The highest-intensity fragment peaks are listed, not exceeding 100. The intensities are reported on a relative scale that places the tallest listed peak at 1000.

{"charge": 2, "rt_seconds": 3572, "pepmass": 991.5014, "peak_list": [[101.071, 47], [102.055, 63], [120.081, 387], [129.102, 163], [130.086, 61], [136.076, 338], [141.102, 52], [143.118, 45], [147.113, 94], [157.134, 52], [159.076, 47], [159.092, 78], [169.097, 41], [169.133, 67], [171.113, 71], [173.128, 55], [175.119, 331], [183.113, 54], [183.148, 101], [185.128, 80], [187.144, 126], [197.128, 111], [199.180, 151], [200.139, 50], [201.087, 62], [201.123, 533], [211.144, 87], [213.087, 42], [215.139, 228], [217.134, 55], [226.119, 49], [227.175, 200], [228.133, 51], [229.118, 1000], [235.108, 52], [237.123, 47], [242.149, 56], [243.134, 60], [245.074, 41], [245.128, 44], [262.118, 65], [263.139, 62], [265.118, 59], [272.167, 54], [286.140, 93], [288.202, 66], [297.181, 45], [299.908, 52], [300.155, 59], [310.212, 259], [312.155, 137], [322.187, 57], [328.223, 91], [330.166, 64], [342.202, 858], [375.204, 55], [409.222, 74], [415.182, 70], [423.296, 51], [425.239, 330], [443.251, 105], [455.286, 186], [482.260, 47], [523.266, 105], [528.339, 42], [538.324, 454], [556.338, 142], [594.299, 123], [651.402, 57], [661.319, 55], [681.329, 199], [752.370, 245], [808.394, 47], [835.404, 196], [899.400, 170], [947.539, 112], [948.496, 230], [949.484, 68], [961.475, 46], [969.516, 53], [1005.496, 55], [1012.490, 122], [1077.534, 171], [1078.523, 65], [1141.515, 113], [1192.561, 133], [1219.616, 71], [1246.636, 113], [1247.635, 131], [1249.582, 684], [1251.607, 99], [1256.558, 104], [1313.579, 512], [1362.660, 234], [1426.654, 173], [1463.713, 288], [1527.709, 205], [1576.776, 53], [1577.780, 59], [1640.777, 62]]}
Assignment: DILLTIGN(deam)EIM(ox)ASANSFR, almost certain, 98%
Formula: C85H140N22O30S
Precursor error: +2.8 ppm
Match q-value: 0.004
Peak annotations: {"102.055": "imm E", "120.081": "imm F", "143.118": "internal IG-CO", "159.076": "internal AS", "171.113": "internal IG", "175.119": "y1", "187.144": "internal LT-CO", "197.128": "internal LT-H2O", "199.180": "internal IL-CO", "201.123": "a2", "215.139": "internal LT", "227.175": "internal IL", "229.118": "b2", "235.108": "internal SF", "243.134": "internal EI", "286.140": "internal IGN(deam)", "310.212": "internal LLT-H2O", "322.187": "y2", "328.223": "internal LLT", "342.202": "b3", "409.222": "y3", "415.182": "internal IGN(deam)E", "455.286": "b4", "523.266": "y4", "528.339": "a5", "538.324": "b5-H2O", "556.338": "b5", "594.299": "y5", "651.402": "b6-H2O", "681.329": "y6", "752.370": "y7", "835.404": "y8-CH4SO", "899.400": "y8", "1012.490": "y9", "1077.534": "y10-CH4SO", "1192.561": "y11-CH4SO", "1249.582": "y12-CH4SO", "1256.558": "y11", "1313.579": "y12", "1362.660": "y13-CH4SO", "1426.654": "y13", "1463.713": "y14-CH4SO", "1527.709": "y14", "1640.777": "y15"}

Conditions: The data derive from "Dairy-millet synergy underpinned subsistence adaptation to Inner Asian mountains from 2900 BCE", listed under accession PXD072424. Palaeoproteomic analysis of archaeological human dental calculus from a long-used mountain cemetery, spanning about 3000 BCE to 1400 CE. It traces dairy consumption, including the milk species, over time alongside isotope evidence for millet consumption. Each run is calculus from one individual, with one individual injected twice. Conditions of this sample: organism: Homo sapiens; material: dental calculus; extract: EDTA demineralization, FASP tryptic digest. The peptides result from digestion with trypsin. Instrument: Q Exactive HF.